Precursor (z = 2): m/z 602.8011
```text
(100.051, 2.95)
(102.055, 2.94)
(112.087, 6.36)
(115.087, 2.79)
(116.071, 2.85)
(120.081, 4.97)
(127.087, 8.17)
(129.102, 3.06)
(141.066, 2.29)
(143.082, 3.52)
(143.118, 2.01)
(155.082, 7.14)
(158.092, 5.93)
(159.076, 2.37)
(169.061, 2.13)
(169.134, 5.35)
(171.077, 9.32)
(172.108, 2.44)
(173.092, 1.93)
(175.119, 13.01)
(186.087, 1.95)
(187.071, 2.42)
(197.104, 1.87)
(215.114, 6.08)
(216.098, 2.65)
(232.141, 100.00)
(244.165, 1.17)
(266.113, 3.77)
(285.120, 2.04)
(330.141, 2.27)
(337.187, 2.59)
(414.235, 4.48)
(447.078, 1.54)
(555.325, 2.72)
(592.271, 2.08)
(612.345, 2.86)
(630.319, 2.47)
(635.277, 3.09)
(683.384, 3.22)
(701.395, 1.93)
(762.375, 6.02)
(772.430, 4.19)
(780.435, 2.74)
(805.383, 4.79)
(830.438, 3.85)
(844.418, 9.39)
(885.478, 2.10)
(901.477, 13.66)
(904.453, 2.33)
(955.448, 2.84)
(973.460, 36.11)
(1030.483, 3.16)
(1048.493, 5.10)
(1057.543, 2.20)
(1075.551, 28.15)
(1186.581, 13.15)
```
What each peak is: none
Top candidate: no confident match
Measured neutral mass: 1203.588 Da

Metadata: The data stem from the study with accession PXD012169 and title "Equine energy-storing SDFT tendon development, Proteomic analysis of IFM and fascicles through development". Species of origin: Equus caballus. Experimental condition: material: superficial digital flexor tendon fascicles; time: 1-2 years. The proteins underwent trypsin digestion. Instrument | Q Exactive.